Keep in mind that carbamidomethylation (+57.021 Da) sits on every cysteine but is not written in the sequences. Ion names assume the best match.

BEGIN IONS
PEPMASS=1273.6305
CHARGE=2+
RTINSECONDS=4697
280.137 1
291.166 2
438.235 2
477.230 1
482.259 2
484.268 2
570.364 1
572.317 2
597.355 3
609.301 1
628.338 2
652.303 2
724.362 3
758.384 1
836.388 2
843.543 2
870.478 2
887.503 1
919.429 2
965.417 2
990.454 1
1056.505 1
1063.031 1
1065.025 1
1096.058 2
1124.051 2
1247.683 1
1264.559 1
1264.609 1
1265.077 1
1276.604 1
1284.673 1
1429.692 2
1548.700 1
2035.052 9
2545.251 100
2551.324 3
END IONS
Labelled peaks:
  291.17 y(3) +SGK
  438.24 y(4) +F
  1548.70 y(16)
  484.27 b(5)
  597.36 b(6) +L
  870.48 b(8) +SW
  1264.61 precursor-H2O++
Match: ADAILLSWQPGQEGGNSVADVFSGK
Confidence: strong, 90%
Close rivals: none in contention
Calculated mass: 2545.2449 Da; Matched intensity: 8%; Protein match: Beta-glucosidase (SAMN05444388_104193, A0A1M5MJ24); Protein positions: 584-608; Residues the ladder does not order: A1-L5, S7-W8, P10-V21, S23-K25

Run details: The sample comes from Flavobacterium johnsoniae. Experimental condition: medium: CYE medium. Enzymatic digestion was performed using trypsin. The data come from timsTOF Pro.